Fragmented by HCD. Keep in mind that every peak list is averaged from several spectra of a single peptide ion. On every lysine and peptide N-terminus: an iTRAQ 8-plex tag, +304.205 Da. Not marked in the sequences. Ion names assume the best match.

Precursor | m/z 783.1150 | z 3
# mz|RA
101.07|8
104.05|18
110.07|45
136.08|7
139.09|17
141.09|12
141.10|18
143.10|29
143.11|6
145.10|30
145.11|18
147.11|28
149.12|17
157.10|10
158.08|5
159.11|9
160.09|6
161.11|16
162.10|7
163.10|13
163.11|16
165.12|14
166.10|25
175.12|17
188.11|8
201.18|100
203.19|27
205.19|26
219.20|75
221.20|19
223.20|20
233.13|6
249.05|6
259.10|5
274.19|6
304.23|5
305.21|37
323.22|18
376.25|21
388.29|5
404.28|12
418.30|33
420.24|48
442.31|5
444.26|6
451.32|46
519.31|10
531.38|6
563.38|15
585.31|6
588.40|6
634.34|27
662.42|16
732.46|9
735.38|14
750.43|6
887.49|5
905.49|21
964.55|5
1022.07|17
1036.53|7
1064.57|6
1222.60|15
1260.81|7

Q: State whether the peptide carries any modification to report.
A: No reportable modification.

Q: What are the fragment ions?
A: b1 (420.24), y1 (451.32), whole tag (305.21), b3 (634.34), b6 (905.49), imm(M) (104.05), y4^2+ (563.38), b9 (1222.60), b4 (735.38), b2 (519.31), b7 (1036.53), y8^2+ (750.43), y2^2+ (442.31), y12^2+ (964.55)

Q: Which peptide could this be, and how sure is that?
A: DVDTLGMADIEKK
Match confidence: firm, 99%

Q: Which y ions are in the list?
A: y1, y2, y4, y8 and y12.

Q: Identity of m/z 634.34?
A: m/z 634.34 is assigned as b3, that is, the first 3 residues (DVD), charge 1+.

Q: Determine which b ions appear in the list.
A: b1, b2, b3, b4, b6, b7 and b9.

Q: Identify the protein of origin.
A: Dihydrolipoyllysine-residue succinyltransferase component of 2-oxoglutarate dehydrogenase complex (sucB, P0AFG6), residues 286 to 298.